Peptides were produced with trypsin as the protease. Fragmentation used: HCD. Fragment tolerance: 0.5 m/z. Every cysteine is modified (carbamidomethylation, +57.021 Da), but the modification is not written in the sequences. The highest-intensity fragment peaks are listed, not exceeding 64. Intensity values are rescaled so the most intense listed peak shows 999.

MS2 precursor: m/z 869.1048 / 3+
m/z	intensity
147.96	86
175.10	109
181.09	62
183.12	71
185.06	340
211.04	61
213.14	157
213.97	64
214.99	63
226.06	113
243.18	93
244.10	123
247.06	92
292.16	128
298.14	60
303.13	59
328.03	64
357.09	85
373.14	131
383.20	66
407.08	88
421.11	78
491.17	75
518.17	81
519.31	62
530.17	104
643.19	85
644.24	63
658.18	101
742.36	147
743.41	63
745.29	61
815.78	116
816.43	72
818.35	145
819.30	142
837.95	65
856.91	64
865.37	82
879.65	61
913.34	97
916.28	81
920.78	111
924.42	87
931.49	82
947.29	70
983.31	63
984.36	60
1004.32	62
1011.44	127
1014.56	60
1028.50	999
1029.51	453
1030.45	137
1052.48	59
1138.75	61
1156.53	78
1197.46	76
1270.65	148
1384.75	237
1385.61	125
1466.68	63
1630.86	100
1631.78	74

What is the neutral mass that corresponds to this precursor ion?
Taking the proton mass 1.00728 off the m/z and then multiplying by 3 gives 2604.293 Da.

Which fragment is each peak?
y1 = 175.10; a2 = 185.06; b2 = 213.14; y3 = 383.20; y4 = 530.17; y5 = 658.18; y12^2+ = 742.36; y13^2+ = 815.78; y6 = 818.35; b14^2+ = 837.95; y14^2+ = 865.37; y7-18 = 913.34; y7 = 931.49; y8-17 or y16^2+ = 1011.44; y8 = 1028.50; y8 iso1 = 1029.51; y9 = 1156.53; y10 = 1270.65; y11 = 1384.75; y11 iso1 = 1385.61; y12-17 = 1466.68; y13 = 1630.86; y13 iso1 = 1631.78

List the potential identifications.
VLENEYQVFVNNKPICQFAHR
Estimated confidence: confident
Not ruled out: nothing close

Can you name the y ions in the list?
y1, y3, y4, y5, y6, y7, y8, y9, y10, y11, y12, y13 and y14.

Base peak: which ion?
The ion observed at m/z 1028.50 is y8. It represents the last 8 residues (PICQFAHR), charge 1+.